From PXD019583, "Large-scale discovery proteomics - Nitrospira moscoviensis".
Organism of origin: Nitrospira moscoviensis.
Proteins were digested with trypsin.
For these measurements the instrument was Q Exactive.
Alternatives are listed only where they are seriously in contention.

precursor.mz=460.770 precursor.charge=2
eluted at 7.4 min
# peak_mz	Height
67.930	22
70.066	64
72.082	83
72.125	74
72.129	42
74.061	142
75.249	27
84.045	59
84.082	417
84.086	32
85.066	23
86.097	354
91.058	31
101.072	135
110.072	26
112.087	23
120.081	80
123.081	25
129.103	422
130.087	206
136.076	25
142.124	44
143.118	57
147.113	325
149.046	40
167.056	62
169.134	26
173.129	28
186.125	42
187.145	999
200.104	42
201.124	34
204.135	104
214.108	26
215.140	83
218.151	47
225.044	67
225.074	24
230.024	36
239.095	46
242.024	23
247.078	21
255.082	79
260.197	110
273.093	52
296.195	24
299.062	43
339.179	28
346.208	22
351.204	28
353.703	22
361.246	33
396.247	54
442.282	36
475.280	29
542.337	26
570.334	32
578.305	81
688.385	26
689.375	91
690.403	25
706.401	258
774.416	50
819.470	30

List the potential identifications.
TIARQFGK
Reliability: high

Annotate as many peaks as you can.
- 147.113: y1
- 204.135: y2
- 351.204: y3
- 706.401: y6
- 353.703: y6++
- 215.140: b2
- 442.282: b4
- 570.334: b5
- 129.103: y1-H2O
- 130.087: y1-NH3
- 186.125: y2-H2O
- 689.375: y6-NH3
- 74.061: a1
- 187.145: a2
- 84.045: imm Q-NH3
- 84.082: imm K-NH3
- 86.097: imm L/I
- 101.072: imm Q
- 112.087: imm R-NH3
- 120.081: imm F

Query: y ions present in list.
y1, y2, y3 and y6.